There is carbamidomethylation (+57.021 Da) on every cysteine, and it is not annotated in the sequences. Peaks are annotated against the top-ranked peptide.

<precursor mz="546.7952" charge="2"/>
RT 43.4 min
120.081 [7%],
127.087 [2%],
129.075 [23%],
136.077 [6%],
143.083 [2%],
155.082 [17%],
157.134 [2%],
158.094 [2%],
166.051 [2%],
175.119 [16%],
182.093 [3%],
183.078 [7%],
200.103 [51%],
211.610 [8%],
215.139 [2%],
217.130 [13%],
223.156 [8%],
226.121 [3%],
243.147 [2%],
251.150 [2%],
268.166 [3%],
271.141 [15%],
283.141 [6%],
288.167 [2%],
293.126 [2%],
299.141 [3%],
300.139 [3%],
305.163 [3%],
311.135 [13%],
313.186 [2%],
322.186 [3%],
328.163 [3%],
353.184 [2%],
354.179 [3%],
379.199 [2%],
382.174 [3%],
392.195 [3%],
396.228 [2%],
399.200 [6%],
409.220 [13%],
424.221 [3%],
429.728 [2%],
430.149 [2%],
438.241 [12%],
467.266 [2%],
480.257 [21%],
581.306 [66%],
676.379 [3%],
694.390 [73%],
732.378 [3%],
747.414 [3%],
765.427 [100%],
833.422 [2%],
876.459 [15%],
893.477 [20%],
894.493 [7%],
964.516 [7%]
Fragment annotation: 175.119: y1 +R, 322.186: y2 +F, 409.220: y3 +S, 480.257: y4 +A, 581.306: y5 +T, 694.390: y6 +L, 765.427: y7 +A, 964.516: y9 +AQ, 200.103: b3 +GAA, 328.163: b4 +Q, 399.200: b5 +A, 158.094: y1-17, 305.163: y2-17, 392.195: y3-17, 676.379: y6-18, 747.414: y7-18, 876.459: y8-17, 438.241: y8-18^2, 182.093: b3-18, 311.135: b4-17, 382.174: b5-17, 143.083: AA internal, 215.139: LT internal, 271.141: AAQ internal, 313.186: QAL internal, 120.081: imm. F
Rank 1: GAAQALTASFR
Estimated probability: 0.99
Elemental formula: C47H77N15O15
Monoisotopic mass: 1091.5724 Da
Mass error: +3.2 ppm
Matched intensity: 73%
Cleavages seen: 9 of 10
From protein: Pseudouridine synthase (BruAb1_1005, Q57DC9)
Stretches of unproven order: G1-A2

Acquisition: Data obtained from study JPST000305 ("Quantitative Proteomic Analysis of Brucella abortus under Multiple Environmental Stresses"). Species: Brucella abortus. Sample details: strain: 104-M; material: cells. Peptides were generated by digestion with trypsin. The data come from Q Exactive.